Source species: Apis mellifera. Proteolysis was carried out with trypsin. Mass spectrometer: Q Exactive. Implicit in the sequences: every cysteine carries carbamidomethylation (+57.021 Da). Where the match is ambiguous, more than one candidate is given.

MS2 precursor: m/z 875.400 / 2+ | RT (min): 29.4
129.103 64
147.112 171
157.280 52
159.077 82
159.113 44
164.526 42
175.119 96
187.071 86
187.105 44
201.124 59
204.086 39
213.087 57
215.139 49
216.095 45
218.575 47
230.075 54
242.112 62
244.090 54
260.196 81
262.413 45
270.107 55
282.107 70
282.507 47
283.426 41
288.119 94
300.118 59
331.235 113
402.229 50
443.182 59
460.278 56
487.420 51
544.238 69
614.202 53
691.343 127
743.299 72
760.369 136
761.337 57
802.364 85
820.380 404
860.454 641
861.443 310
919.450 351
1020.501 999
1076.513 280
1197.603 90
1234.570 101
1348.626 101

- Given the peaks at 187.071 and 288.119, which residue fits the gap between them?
  Measured gap 101.048 versus residue mass 101.048: a match to threonine (T).

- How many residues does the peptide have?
  Peptide length = 16 residues.

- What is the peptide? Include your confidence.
  DATNDNVTVECAEAIK
Certainty: confident, 99%

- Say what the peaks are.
  1020.501 y9, 820.380 y7, 919.450 y8, 147.112 y1, 691.343 y6, 331.235 y3, 1348.626 y12, 288.119 b3, 187.071 b2, 159.077 a2, 260.196 y2, 129.103 y1-H2O, 201.124 internal VT, 460.278 y4, 270.107 b3-H2O, 230.075 internal ND, 614.202 b6-NH3, 216.095 internal TN

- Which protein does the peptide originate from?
  Isocitrate dehydrogenase [NADP] (LOC551276, A0A7M7R7E3), residues 108 to 123.

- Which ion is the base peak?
  The peak at m/z 1020.501 comes from y9, that is, the last 9 residues (TVECAEAIK), charge 1+.

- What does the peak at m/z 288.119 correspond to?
  You are looking at b3 at m/z 288.119, which corresponds to the first 3 residues (DAT), charge 1+.